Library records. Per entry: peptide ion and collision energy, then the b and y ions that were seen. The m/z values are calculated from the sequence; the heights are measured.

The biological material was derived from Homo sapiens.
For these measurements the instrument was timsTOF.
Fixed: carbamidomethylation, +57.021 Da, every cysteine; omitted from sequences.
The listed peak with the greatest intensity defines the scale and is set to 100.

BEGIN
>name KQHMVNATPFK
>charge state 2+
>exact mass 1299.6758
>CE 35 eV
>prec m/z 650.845
|| M/Z || rel. int. [%] || assignment ||
|| 391.234 || 100 || y3+ ||
|| 394.220 || 64 || b3+ ||
|| 492.282 || 45 || y4+ ||
|| 525.260 || 79 || b4+ ||
|| 563.319 || 66 || y5+ ||
|| 624.329 || 45 || b5+ ||
|| 677.362 || 21 || y6+ ||
|| 776.430 || 26 || y7+ ||
|| 809.409 || 8 || b7+ ||
|| 907.471 || 45 || y8+ ||
|| 910.456 || 30 || b8+ ||
|| 1044.530 || 92 || y9+ ||
|| 1154.578 || 9 || b10+ ||
|| 1172.588 || 75 || y10+ ||
END

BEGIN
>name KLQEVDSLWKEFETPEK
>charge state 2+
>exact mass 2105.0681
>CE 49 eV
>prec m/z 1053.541
|| M/Z || rel. int. [%] || assignment ||
|| 474.256 || 25 || y4+ ||
|| 603.298 || 54 || y5+ ||
|| 713.383 || 62 || b6+ ||
|| 750.367 || 46 || y6+ ||
|| 800.415 || 100 || b7+ ||
|| 879.409 || 35 || y7+ ||
|| 913.499 || 56 || b8+ ||
|| 1007.504 || 38 || y8+ ||
|| 1193.584 || 24 || y9+ ||
|| 1306.668 || 25 || y10+ ||
|| 1356.716 || 64 || b11+ ||
|| 1393.700 || 42 || y11+ ||
END

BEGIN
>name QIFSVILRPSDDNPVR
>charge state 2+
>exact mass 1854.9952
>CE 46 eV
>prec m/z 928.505
|| M/Z || rel. int. [%] || assignment ||
|| 476.250 || 31 || b4+ ||
|| 485.283 || 91 || y4+ ||
|| 575.319 || 35 || b5+ ||
|| 600.310 || 100 || y5+ ||
|| 957.588 || 66 || b8+ ||
|| 1168.607 || 32 || y10+ ||
|| 1256.700 || 38 || b11+ ||
END